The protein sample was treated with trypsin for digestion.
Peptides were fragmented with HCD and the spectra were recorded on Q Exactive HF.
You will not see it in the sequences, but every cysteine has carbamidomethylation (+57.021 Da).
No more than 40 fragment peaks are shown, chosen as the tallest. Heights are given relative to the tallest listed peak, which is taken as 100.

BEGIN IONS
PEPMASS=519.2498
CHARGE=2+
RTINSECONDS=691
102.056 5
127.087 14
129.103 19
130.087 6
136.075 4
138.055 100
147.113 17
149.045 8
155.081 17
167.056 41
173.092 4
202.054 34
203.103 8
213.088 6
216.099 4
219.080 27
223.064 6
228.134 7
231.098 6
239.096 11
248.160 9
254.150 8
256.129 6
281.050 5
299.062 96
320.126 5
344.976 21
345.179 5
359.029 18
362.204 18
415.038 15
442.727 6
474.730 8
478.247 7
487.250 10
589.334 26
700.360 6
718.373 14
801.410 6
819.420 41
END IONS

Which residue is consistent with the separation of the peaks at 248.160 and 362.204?
The peaks are 114.044 apart, matching asparagine (N) with residue mass 114.043.

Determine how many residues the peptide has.
The peptide is 10 residues long.

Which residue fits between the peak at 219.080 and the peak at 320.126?
The spacing comes out at 101.046. That corresponds to threonine (T), residue mass 101.048.

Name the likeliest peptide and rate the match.
AM[Oxidation]TEAGVNTK
Assignment confidence: 99%
Close rivals: -

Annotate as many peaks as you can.
y1 +K 147.113
y2 +T 248.160
y3 +N 362.204
y6 +AGV 589.334
y7 +E 718.373
y8 +T 819.420
b2 +AM[Oxidation] 219.080
b3 +T 320.126
y1-H2O 129.103
y1-NH3 130.087
y3-NH3 345.179
y7-H2O 700.360
y8-H2O 801.410
y9-H2O++ 474.730
b2-CH4SO 155.081
b3-CH4SO 256.129
prec-CH4SO++ 487.250
internal AGV 228.134
imm E 102.056

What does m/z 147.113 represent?
That peak, m/z 147.113, is y1: the last residue (K), charge 1+.

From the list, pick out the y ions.
y1, y2, y3, y6, y7 and y8.